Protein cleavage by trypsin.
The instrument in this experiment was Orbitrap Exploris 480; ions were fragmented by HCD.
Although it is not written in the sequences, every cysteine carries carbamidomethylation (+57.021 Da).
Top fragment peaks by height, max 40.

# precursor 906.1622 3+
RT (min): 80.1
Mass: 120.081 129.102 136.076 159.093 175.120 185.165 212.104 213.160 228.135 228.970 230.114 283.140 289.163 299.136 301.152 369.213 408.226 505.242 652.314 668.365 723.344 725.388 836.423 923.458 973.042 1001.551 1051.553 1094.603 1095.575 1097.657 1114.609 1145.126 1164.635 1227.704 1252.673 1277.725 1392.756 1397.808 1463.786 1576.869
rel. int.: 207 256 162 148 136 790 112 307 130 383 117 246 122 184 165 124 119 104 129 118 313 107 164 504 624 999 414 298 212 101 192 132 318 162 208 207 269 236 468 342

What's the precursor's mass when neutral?
(m/z − 1.00728) × 3 = 2715.465 Da.

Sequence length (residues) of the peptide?
26 amino acid residues.

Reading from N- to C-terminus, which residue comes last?
R = arginine.

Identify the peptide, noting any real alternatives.
#1 VIGGTTWGPGTIIADIIKSIAFSENR [high]

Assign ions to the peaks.
120.081 is imm. F, 159.093 is imm. W, 175.120 is y1, 185.165 is a2, 212.104 is internal GPG, 213.160 is b2, 228.135 is internal IGG, 289.163 is y2, 369.213 is internal PGTI, 505.242 is y4, 652.314 is y5, 723.344 is y6, 836.423 is y7, 923.458 is y8, 973.042 is y18 2+, 1001.551 is y19 2+, 1051.553 is y9, 1094.603 is y20 2+, 1145.126 is y21 2+, 1164.635 is y10, 1252.673 is y24 2+, 1277.725 is y11, 1392.756 is y12, 1463.786 is y13, 1576.869 is y14

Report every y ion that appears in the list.
y1, y2, y4, y5, y6, y7, y8, y9, y10, y11, y12, y13, y14, y18, y19, y20, y21 and y24.